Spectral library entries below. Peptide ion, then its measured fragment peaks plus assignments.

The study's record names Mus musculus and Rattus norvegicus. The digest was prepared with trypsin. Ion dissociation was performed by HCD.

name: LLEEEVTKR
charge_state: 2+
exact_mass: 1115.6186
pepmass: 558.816
m/z	RelativeIntensity	label
101.070	5.6
102.055	10.8	E immonium
110.071	19.9
112.086	10.0	R-17 immonium
115.086	7.0
116.070	5.4
120.081	11.7
127.086	5.6
129.065	6.6
129.102	35.8
129.112	5.4	R immonium
130.085	6.4
136.075	39.6
139.807	6.9
139.821	7.8
147.112	13.9
155.080	4.7
157.132	8.8
158.092	20.7	y1-17
159.090	4.7
172.107	4.8
173.127	8.9	internal VT-28
175.119	68.5	y1
185.127	5.7
186.122	4.8
199.180	83.5	a2
201.122	8.8	internal VT
212.409	4.7
215.112	23.7
215.137	11.3	internal LE-28
216.096	8.5
226.117	5.2
227.175	33.6	b2
241.081	5.0
243.132	7.4	internal LE
251.101	5.0
263.100	9.2
286.151	22.8
297.107	17.2
302.393	7.2
328.130	8.7
404.258	11.6	y3
436.725	22.0	y7-18(2+)
437.220	7.5	y7-17(2+)
445.731	16.0	y7(2+)
502.271	20.4	y8(2+)
503.330	15.1	y4
506.249	6.2
541.290	8.3
576.266	7.8
618.293	5.2
619.304	4.6
632.369	19.5	y5
761.415	35.5	y6
762.398	7.4
804.370	7.3
872.434	10.3	y7-18
873.419	6.9	y7-17
890.453	100.0	y7
933.405	7.9
949.449	6.6
950.448	10.2
1003.536	16.2	y8
1004.466	7.1
//
Posterior probability: 0.99

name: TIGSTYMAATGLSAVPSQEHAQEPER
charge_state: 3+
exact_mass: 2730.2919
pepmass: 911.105
m/z	RelativeIntensity	label
101.071	5.7	Q immonium
105.066	4.5
138.054	4.6
143.118	4.2
175.119	12.4	y1
187.144	59.5	a2
200.139	7.9
204.086	4.6
212.035	4.1
215.139	19.7	b2
216.098	30.0	internal SQ
228.098	4.9
228.133	6.5
272.159	6.8	b3
302.388	4.2
311.170	5.4
330.140	28.7
341.180	5.0	b4-18
398.203	4.1
401.212	14.9	y3
415.229	14.7
424.216	4.4
428.251	4.2
430.227	4.8
443.224	26.0
511.288	5.3
530.252	4.0	y4
556.306	4.7
559.318	16.8
587.276	4.6
605.292	5.1	b6-18
654.299	32.0	y11(2+)
658.317	5.7	y5
674.341	9.9
703.832	4.8	y12(2+)
729.346	7.5	y6
739.352	5.2	y13(2+)
782.872	6.8	y14(2+)
783.363	5.9	y14(2+)+i
866.407	12.2	y7
867.922	8.8	y16(2+)
918.442	5.5	y17(2+)
953.961	5.4	y18(2+)
961.488	4.5
962.491	8.0
989.476	8.1	y19(2+)
995.450	5.1	y8
1048.517	7.2
1049.524	10.1
1054.990	4.8	y20(2+)
1055.511	6.7
1163.550	7.5
1164.559	10.9
1210.552	5.0	y10
1259.590	7.3
1264.599	16.8
1265.602	42.9
1290.560	4.1	y11-17
1307.594	100.0	y11
1377.680	8.3
1378.684	27.6
1406.657	9.6	y12
1477.689	5.3	y13
1564.716	6.3	y14
//
Posterior probability: 0.99

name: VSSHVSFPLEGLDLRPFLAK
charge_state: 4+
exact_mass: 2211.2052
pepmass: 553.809
m/z	RelativeIntensity	label
102.055	13.0	E immonium
110.071	30.2	H immonium
120.081	100.0	F immonium
129.102	59.4	y1-18
130.086	39.6	y1-17
136.075	14.8
143.118	11.4
147.113	61.0	y1
175.118	9.1
183.149	53.5	internal PL-28
187.071	8.2	internal EG
201.123	10.3	y2-17
209.139	8.3	internal HV-28
211.143	26.1	internal PL
215.139	14.9
218.150	35.9	y2
225.098	10.2	internal SH
237.134	11.8	internal HV
300.156	11.8	internal LEG
302.400	15.4
312.128	15.8	internal SSH
324.166	8.7	internal SHV
338.674	8.8
340.185	22.7	internal PLE
347.679	9.0
358.690	20.2
383.201	11.8	a4
411.197	30.4	b4
421.211	13.3	b8(2+)
422.773	82.6	y7(2+)
480.215	9.4
490.287	24.8	y13(3+)
498.230	13.3
510.265	24.0	b5
513.247	8.3
565.341	59.1	y10(2+)
575.352	18.1	y5
579.289	30.0	b6-18
597.296	32.4	b6
598.307	9.9	b6+i
617.303	10.7
620.854	25.8	y11-18(2+)
625.316	14.5	internal PLEGLD
627.284	24.3
627.395	10.9
629.859	86.9	y11(2+)
645.291	20.4
661.885	8.3
686.404	52.1	y12(2+)
716.373	15.7	a7
726.349	50.1	b7-18
734.930	45.5	y13(2+)
744.364	76.9	b7
844.538	33.0	y7
845.521	13.7
846.431	8.7
851.980	9.0	y15(2+)
912.526	11.0
959.568	25.5	y8
983.573	8.5
1041.566	13.0
1112.600	14.5
1129.656	23.2	y10
1258.706	12.2	y11
//
Posterior probability: 0.99

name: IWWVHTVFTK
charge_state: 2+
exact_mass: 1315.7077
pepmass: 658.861
m/z	RelativeIntensity	label
101.071	27.7
102.055	14.5
104.053	40.9
110.071	33.0	H immonium
120.081	90.2	F immonium
129.102	55.7	y1-18
130.086	18.3	y1-17
136.075	52.5
141.102	87.8
147.113	34.4	y1
155.082	12.9
157.097	16.6
157.133	21.1
159.091	49.6	W immonium
169.133	19.2
175.119	44.8
185.128	36.5
185.165	100.0
187.086	15.3
197.128	15.9
201.123	17.7
213.159	57.7
215.139	14.2
233.094	19.9
242.151	18.3
248.160	15.6	y2
258.108	16.2
261.091	16.4
272.175	48.8	a2
298.211	18.5
300.170	54.5	b2
386.212	34.3
389.147	28.9
402.283	41.4
486.249	19.7	b3
509.278	20.2	y8(2+)
514.273	35.4
595.343	19.9	y5
602.318	15.4	y9(2+)
605.321	13.7
627.356	58.7
630.389	14.3
664.377	24.7
714.389	13.8	y6-18
726.423	38.6
732.401	40.9	y6
752.402	18.2
759.435	18.9
763.442	23.9
770.400	13.7
816.919	15.9
820.462	25.5
831.468	34.5	y7
835.438	40.8
857.466	21.5
882.439	16.2
888.476	13.4
948.514	19.3
958.505	27.2
975.508	66.3
1017.548	64.5	y8
1074.573	18.1
1161.609	39.0
1262.655	44.3
//
Posterior probability: 0.99